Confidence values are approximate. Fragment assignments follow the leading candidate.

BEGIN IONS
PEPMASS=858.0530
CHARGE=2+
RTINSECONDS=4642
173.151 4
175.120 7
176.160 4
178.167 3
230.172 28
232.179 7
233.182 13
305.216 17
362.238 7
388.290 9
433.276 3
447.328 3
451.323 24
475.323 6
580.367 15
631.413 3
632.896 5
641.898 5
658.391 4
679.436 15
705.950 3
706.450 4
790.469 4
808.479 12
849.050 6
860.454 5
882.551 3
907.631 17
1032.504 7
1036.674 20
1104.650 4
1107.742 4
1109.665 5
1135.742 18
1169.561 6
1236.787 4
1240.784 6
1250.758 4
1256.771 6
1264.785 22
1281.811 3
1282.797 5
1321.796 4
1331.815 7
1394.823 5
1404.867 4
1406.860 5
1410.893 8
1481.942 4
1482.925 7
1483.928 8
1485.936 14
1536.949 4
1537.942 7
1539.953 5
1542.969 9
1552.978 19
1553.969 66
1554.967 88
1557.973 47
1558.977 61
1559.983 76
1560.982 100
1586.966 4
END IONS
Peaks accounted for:
y1: 451.32
y2: 580.37
y3: 679.44
y4: 808.48
y5: 1240.78
b1: 362.24
b2: 475.32
b3: 907.63
b4: 1036.67
b5: 1135.74
b6: 1264.79
b6++: 632.90
y4-H2O: 790.47
a2: 447.33
a5: 1107.74
a6: 1236.79
precursor-H2O++: 849.05
tag ion: 305.22
Candidate: (tmtpro)-GLK(tmtpro)EVEK(tmtpro) (99%)
Modifications: a TMTpro tag on the N-terminus, a TMTpro tag on K3 and a TMTpro tag on K7
Calculated mass: 1714.0811 Da
Bonds covered: 6 of 6
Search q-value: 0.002
Neutral mass: 1714.091 Da
Stretches of unproven order: none

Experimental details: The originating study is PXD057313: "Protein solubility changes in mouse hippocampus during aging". Sample: Mus musculus. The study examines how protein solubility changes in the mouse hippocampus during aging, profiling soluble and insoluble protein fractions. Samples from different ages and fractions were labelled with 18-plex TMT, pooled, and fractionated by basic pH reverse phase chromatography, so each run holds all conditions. Digestion of the proteins employed trypsin. The measurements used Orbitrap Exploris 480 as the mass spectrometer and HCD for fragmentation.